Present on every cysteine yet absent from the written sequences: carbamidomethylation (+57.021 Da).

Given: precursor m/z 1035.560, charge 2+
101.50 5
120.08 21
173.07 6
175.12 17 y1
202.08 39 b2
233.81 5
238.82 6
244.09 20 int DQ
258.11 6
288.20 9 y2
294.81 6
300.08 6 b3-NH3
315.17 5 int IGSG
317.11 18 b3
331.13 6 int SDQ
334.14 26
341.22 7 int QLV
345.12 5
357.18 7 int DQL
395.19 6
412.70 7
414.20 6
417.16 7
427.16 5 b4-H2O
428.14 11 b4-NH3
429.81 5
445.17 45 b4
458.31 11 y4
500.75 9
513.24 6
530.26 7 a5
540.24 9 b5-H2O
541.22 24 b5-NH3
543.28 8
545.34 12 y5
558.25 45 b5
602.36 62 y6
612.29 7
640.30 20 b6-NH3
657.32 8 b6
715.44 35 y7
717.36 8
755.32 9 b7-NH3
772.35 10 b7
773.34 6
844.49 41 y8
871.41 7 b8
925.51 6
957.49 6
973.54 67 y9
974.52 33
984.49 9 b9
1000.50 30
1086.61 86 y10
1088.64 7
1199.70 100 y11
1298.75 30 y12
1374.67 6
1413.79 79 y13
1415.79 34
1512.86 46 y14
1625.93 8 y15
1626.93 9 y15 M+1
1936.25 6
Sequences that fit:
1. NSDQLVDVLLEEIGSGLLR	almost certain
Modified residues: none; Formula: C89H152N24O32; Theoretical neutral mass: 2069.1004 Da; Cleavages seen: 16 of 18; Protein: Translin-associated factor X-interacting protein 1 (TSNAXIP1, Q2TAA8); Residues: 345-363; Organism: Homo sapiens; Stretches of unproven order: N1-S2, G16-L17

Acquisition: Species: Homo sapiens. Experimental condition: material: ejaculated spermatozoa. Enzymatic digestion was performed using trypsin. The fragmentation method was HCD.